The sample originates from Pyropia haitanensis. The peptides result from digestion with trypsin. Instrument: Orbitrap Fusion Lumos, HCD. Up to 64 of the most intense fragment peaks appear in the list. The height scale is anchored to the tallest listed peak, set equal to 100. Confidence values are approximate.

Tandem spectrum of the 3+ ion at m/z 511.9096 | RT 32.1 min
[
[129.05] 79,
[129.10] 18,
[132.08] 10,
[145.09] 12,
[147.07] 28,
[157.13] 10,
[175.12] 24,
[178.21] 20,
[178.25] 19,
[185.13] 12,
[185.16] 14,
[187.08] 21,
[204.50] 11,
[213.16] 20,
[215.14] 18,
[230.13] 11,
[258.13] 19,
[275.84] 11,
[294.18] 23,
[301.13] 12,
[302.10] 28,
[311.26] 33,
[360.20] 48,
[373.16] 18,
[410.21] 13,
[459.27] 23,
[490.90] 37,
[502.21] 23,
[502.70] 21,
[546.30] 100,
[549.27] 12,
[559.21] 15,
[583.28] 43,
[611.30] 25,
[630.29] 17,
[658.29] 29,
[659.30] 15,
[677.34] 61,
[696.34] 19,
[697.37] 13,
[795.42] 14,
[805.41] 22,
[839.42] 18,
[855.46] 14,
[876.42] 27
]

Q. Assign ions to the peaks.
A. 175.12 is y_1, 360.20 is y_3, 459.27 is y_4, 546.30 is y_5, 677.34 is y_6, 805.41 is y_7, 876.42 is y_8, 258.13 is b_2, 559.21 is b_5, 658.29 is b_6, 630.29 is y_12-NH3 2+, 230.13 is a_2

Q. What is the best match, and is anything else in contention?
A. AWDEGVAQMSVGQR
Confidence: 99%
Also possible: none

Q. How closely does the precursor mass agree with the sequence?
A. Expected m/z 511.9087; deviation +1.8 ppm.

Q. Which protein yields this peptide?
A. Uncharacterized protein (I4F81_009915, A0ACC3CC75, Pyropia yezoensis), residues 58 to 71.

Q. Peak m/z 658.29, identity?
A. mz=658.29; ion=b_6; description=the first 6 residues (AWDEGV), charge 1+

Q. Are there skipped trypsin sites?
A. No site was missed.